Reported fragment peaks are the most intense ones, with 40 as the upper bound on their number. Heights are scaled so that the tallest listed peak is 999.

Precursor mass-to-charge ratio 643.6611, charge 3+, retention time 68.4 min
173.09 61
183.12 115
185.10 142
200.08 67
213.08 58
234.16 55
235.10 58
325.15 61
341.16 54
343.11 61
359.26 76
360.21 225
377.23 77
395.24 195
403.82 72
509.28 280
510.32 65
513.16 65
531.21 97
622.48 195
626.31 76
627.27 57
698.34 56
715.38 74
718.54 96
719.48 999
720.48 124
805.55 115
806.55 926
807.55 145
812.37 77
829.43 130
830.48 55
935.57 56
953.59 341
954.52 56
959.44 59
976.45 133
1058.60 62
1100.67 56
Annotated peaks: 173.09 (b2), 185.10 (y1), 360.21 (y6++), 377.23 (y3-H2O), 395.24 (y3), 403.82 (y7++), 509.28 (y4), 510.32 (y4 13C), 513.16 (b5-H2O), 531.21 (b5), 622.48 (y5), 626.31 (b6-H2O), 698.34 (b7-NH3), 715.38 (b7), 719.48 (y6), 720.48 (y6 13C), 805.55 (y14-H2O++), 806.55 (y7), 807.55 (y7 13C), 812.37 (b8-NH3), 829.43 (b8), 830.48 (b8 13C), 935.57 (y8-H2O), 953.59 (y8), 954.52 (y8 13C), 959.44 (b9-NH3), 976.45 (b9), 1100.67 (y9)
Interpretation: ATENDIANFFSPLNPIR[Label:13C(6)15N(4)] (0.99)
Modifications: a heavy SILAC label on R17
Elemental formula: C80[13C]6H131N19[15N]4O27
Calculated mass: 1927.9667 Da
Cleavages seen: 11 of 16
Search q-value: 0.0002
Taxon: Homo sapiens
Measured neutral mass: 1927.961 Da

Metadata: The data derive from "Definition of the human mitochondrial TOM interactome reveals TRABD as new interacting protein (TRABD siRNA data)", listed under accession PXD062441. This one is from Homo sapiens. Recorded for this sample: strain: HEK293 Flp-In T-REx; material: whole cell lysate; medium: SILAC DMEM high glucose with 10% dialyzed FBS; time: 72 h after siRNA transfection; silac mix: TRABD siRNA versus non-targeting siRNA. Enzymatic digestion was performed using trypsin. Fragmentation: HCD; instrument: Orbitrap Ascend. Fragment m/z values are accurate only to about 0.5.